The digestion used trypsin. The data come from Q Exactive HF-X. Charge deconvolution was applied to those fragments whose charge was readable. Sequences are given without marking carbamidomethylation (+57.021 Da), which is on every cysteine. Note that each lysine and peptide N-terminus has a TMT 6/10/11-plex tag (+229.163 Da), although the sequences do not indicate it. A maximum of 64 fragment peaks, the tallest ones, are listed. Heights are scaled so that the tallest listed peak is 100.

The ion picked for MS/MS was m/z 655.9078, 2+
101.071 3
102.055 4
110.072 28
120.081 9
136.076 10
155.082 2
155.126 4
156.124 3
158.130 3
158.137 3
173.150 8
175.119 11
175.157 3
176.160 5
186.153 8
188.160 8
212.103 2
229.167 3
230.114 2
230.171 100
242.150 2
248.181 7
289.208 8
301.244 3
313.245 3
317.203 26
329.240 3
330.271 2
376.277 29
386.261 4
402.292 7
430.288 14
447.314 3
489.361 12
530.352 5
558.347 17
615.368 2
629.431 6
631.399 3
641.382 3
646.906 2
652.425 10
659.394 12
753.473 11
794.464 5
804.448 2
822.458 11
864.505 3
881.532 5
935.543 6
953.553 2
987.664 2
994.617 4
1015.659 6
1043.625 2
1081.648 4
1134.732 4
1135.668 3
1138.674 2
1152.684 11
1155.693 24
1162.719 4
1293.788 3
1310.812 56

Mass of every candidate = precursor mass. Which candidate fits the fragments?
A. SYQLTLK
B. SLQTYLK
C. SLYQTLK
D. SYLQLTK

The peptide is SLQTYLK (B). Matches (b and y ions) = 6 for A, 12 for B, 8 for C and 4 for D.

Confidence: 0.99
Annotation: 230.17 is tag ion, 1310.81 is parent, 376.28 is y1, 317.20 is b1, 558.35 is b3, 430.29 is b2, 659.39 is b4, 489.36 is y2, 822.46 is b5, 753.47 is y4, 652.43 is y3, 136.08 is imm Y, 289.21 is a1, 402.29 is a2, 935.54 is b6, 881.53 is y5, 794.46 is a5, 530.35 is a3, 994.62 is y6, 101.07 is imm Q, 631.40 is a4, 864.51 is y5-NH3, 641.38 is b4-H2O, 804.45 is b5-H2O, 646.91 is parent-H2O++